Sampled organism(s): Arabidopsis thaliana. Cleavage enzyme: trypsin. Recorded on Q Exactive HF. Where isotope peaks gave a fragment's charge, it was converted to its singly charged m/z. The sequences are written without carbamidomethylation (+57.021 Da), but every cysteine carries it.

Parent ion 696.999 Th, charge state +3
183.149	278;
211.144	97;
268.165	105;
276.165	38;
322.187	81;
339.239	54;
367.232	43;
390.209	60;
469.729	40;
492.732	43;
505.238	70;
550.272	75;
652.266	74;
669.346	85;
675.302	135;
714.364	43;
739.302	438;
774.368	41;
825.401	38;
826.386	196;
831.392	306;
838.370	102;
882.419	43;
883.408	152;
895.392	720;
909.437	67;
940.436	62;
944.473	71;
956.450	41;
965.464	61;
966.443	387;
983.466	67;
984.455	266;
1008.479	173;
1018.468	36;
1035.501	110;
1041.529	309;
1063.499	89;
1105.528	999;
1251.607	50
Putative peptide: AIHGGNFQ[Deamidated]GTPIGVSM[Oxidation]DNTR (0.90); alternatively AIHGGN[Deamidated]FQGTPIGVSM[Oxidation]DNTR (0.05)
Positional isomers that this scan does not fully resolve.
Mods: deamidation on Q8 and oxidation on M16; Chemical formula: C87H137N27O31S; Calculated mass: 2087.9695 Da; Matched intensity: 88%; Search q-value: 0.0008; Precursor neutral mass: 2087.975 Da; Order not shown by the fragments: A1-H3, G4-N6, F7-Q8, T19-R20
Fragment ions (first sequence): 1105.528 -> y10 | 895.392 -> y8 | 739.302 -> y6 | 966.443 -> b10-H2O | 1041.529 -> y10-CH4SO | 831.392 -> y8-CH4SO | 183.149 -> int PI-CO | 984.455 -> b10 | 826.386 -> b8 | 1008.479 -> y9 | 883.408 -> b9 | 675.302 -> y6-CH4SO | 268.165 -> int PIG | 838.370 -> y7 | 211.144 -> int PI | 1063.499 -> b11-H2O | 322.187 -> b3 | 550.272 -> b6 | 652.266 -> y5 | 944.473 -> y9-CH4SO | 505.238 -> y4 | 390.209 -> y3 | 1251.607 -> b13 | 367.232 -> int PIGV | 492.732 -> b10^2+ | 774.368 -> y7-CH4SO | 276.165 -> y2